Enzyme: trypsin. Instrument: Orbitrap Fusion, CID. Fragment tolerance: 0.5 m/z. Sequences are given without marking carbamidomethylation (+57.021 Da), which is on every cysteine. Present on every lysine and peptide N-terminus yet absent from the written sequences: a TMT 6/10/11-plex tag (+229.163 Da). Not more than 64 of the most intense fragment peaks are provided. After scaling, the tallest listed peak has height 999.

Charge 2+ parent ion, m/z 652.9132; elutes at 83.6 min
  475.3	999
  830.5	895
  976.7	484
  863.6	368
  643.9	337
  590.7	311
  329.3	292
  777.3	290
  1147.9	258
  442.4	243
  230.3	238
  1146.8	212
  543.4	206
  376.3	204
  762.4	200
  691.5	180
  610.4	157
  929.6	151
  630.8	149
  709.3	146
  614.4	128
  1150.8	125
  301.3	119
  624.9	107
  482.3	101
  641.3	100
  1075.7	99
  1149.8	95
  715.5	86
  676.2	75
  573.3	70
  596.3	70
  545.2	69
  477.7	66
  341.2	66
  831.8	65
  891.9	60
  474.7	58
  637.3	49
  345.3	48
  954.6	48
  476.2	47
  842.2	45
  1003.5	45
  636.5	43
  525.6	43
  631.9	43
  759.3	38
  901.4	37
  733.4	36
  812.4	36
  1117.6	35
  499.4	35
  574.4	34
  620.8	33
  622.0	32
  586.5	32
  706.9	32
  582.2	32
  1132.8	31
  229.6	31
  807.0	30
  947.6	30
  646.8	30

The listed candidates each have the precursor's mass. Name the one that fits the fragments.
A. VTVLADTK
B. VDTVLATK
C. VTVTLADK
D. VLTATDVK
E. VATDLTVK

D.

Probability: 99%
Ions assigned: {"301.3": "a1", "329.3": "b1", "376.3": "y1", "442.4": "b2", "475.3": "y2", "476.2": "y2 13C", "543.4": "b3", "586.5": "a4", "614.4": "b4", "643.9": "p-H2O^2", "691.5": "y4", "715.5": "b5", "762.4": "y5", "812.4": "b6-H2O", "830.5": "b6", "863.6": "y6", "929.6": "b7", "976.7": "y7"}